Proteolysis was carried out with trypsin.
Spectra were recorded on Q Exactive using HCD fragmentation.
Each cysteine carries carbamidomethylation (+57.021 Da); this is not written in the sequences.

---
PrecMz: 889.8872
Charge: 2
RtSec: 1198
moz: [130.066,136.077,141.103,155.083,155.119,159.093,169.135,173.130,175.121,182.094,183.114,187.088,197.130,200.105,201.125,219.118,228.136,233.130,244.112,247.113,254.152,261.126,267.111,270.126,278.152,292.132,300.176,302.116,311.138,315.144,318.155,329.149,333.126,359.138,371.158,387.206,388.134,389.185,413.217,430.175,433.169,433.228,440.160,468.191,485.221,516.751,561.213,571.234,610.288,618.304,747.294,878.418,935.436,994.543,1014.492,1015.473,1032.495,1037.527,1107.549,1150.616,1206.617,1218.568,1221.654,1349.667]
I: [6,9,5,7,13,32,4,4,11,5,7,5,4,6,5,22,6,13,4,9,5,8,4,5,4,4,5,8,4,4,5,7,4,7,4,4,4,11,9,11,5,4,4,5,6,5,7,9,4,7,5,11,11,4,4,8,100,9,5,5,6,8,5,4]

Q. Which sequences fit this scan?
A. AGWDMWPGPYGQGGGSR
Reliability: 99%

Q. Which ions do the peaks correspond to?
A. Imm-Y at 136.077; int(PG) at 155.083; Imm-W at 159.093; y1 at 175.121; int(PY-CO) at 233.130; int(GW) at 244.112; int(PY) at 261.126; int(WD) at 302.116; b3 at 315.144; int(GWD) at 359.138; b4 at 430.175; y11++ at 516.751; b5 at 561.213; y7 at 618.304; b6 at 747.294; y9 at 878.418; y10 at 935.436; y11-H2O at 1014.492; y11-NH3 at 1015.473; y11 at 1032.495; y12 at 1218.568

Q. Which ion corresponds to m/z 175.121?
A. At m/z 175.121: y1, corresponding to the last residue (R), charge 1+.

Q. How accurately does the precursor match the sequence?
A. With a calculated m/z of 889.8888, the error comes to -1.8 ppm.

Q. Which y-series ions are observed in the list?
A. y1, y7, y9, y10, y11 and y12.

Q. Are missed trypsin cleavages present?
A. Missed sites: 0.